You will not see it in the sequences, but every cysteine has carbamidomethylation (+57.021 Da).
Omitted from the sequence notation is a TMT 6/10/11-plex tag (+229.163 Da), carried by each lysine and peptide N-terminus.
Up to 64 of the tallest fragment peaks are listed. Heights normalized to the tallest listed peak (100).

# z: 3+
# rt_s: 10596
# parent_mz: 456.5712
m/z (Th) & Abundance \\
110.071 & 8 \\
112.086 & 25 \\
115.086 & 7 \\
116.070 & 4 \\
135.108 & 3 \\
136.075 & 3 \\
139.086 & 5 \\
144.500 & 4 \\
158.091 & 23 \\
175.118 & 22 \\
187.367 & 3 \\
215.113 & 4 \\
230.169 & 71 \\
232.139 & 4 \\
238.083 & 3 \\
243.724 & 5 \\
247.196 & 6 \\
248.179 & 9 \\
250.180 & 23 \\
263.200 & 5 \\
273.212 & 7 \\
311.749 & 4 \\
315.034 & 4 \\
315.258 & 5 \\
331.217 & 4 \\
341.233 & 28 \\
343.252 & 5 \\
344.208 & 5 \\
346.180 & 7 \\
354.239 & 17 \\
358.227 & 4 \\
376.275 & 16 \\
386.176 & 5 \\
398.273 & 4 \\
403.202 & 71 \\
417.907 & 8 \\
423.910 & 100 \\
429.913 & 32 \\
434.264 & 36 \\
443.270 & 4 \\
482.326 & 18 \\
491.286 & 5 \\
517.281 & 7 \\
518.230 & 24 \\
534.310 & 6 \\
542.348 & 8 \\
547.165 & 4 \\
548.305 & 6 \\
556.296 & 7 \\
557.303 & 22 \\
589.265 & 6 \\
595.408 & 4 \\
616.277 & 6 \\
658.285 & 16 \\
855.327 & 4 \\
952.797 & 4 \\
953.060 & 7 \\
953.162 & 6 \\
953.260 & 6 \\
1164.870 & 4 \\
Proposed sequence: LRIS(+79.97)ADGGGGR (confident)
PTMs: phosphorylation on S4 | Theoretical neutral mass: 1366.6921 Da | Share of listed intensity explained: 66% | Cleavages seen: 8 of 10 | Protein match: Uncharacterized protein (CHLRE_10g443600v5, A0A2K3DAN4) | Neutral mass: 1366.692 Da | Order not shown by the fragments: I3-S4
Matched peaks: 175.118 [y1], 232.139 [y2], 346.180 [y4], 403.202 [y5], 518.230 [y6], 589.265 [y7], 343.252 [b1], 250.180 [b2++], 158.091 [y1-NH3], 215.113 [y2-NH3], 386.176 [y5-NH3], 658.285 [y8-H3PO4], 482.326 [b2-NH3], 595.408 [b3-NH3], 341.233 [b4-H3PO4++], 434.264 [b6-H3PO4++], 491.286 [b8-H3PO4++], 548.305 [b10-H3PO4++], 315.258 [a1], 423.910 [prec-H3PO4+++], 112.086 [imm(R-NH3)], 230.169 [tag ion]

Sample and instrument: Sample from Chlamydomonas reinhardtii. Conditions of this sample: method: TMT 6-plex, Q Exactive Plus. Peptides were generated by digestion with trypsin. Fragmentation was done with HCD.